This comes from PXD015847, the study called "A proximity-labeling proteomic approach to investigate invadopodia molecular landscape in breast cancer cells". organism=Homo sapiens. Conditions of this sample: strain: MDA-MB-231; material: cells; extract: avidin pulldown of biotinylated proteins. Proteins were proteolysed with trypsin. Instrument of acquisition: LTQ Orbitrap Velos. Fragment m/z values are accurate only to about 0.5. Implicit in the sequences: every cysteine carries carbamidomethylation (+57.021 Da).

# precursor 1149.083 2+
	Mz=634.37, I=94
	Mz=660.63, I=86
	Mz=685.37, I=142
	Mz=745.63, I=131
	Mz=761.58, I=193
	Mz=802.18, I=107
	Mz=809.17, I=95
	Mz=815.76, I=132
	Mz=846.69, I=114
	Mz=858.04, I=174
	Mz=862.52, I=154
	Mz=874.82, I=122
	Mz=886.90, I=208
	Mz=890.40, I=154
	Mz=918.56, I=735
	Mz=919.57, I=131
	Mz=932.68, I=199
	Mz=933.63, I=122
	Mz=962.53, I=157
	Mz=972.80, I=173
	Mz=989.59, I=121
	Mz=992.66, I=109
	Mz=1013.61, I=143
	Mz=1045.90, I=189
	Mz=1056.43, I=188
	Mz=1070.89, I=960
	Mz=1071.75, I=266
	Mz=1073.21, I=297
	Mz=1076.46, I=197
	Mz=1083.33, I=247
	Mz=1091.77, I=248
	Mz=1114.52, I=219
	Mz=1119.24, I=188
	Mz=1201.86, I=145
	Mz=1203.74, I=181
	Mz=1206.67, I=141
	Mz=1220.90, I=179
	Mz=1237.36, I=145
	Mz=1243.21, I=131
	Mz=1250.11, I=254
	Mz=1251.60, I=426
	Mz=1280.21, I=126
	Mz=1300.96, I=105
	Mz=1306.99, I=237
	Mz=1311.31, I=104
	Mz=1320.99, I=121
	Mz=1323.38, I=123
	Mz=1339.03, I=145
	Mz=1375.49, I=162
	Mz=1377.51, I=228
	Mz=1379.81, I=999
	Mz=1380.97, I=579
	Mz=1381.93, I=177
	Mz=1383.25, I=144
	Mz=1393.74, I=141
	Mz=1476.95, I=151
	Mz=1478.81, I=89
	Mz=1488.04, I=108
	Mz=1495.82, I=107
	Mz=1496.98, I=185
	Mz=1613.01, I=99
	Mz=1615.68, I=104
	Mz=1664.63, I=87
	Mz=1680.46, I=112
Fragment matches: none made
Peptide candidates: none found
Precursor neutral mass: 2296.151 Da